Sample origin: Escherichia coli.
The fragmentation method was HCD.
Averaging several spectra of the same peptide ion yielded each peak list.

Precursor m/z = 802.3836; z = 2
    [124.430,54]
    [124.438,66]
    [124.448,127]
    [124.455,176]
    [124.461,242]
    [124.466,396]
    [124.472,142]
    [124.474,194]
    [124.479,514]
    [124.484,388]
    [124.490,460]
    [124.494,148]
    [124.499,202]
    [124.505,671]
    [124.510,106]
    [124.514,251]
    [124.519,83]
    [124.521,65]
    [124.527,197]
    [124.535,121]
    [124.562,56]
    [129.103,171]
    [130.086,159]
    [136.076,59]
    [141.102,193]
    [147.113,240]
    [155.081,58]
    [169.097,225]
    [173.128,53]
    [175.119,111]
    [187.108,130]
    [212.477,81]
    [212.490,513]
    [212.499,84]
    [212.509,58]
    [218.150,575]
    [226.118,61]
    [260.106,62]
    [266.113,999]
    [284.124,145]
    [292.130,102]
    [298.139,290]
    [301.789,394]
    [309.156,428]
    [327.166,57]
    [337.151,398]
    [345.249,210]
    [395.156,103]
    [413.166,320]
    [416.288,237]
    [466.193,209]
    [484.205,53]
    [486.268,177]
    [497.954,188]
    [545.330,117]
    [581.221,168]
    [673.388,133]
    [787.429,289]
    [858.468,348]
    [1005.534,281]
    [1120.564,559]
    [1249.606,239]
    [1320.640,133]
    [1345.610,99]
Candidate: EGPAEDFANQEAI[Methyl]AK
Certainty: very strong
PTMs: methylation on I13
Explained intensity: 45%
Backbone bonds with an ion: 12 of 14
Protein's organism: Escherichia coli
Matched peaks: 266.113 [b3-18], 218.150 [y2], 1120.564 [y10], 337.151 [b4-18], 858.468 [y8], 413.166 [internal PAED], 298.139 [internal PAE], 787.429 [y7], 1005.534 [y9], 147.113 [y1], 1249.606 [y11], 416.288 [y4], 345.249 [y3], 466.193 [b5-18], 129.103 [y1-18], 581.221 [b6-18], 130.086 [y1-17], 284.124 [b3], 673.388 [y6], 1320.640 [y12], 545.330 [y5], 226.118 [internal GPA], 484.205 [b5]